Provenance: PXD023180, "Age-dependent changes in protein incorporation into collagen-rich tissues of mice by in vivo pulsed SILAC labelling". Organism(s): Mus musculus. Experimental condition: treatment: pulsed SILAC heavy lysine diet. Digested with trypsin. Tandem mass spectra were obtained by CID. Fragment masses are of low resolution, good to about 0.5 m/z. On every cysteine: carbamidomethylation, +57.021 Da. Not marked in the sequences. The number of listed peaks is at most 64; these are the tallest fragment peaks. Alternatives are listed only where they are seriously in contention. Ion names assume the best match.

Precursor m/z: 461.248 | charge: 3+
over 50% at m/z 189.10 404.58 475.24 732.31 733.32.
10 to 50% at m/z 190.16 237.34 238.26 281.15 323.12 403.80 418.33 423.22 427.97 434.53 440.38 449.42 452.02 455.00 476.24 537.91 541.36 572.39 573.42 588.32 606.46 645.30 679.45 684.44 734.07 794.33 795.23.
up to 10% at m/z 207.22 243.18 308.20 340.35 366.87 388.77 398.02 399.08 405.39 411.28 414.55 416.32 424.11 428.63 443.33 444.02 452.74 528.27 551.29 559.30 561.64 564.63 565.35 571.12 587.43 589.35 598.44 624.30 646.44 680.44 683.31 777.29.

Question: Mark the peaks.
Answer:
y3 +AGK[+6.0201]	281.15
y4 +H	418.33
y5 +G	475.24
y5^2	238.26
y6 +I	588.32
y7 +G	645.30
y7^2	323.12
y8 +S	732.31
y8^2	366.87
y11^2 +DIN	537.91
y12^2 +H	606.46
y12^3	404.58
b3 +VAH	308.20
b4 +D	423.22
b8	794.33
b11^2 +IGH	551.29
b8-NH3	777.29
b8-H2O^2	388.77
b4 13C	424.11
y5 13C	476.24
y6 13C	589.35
y8 13C	733.32

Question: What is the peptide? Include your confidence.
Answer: VAHDINSGIGHAGK[+6.0201] (firm)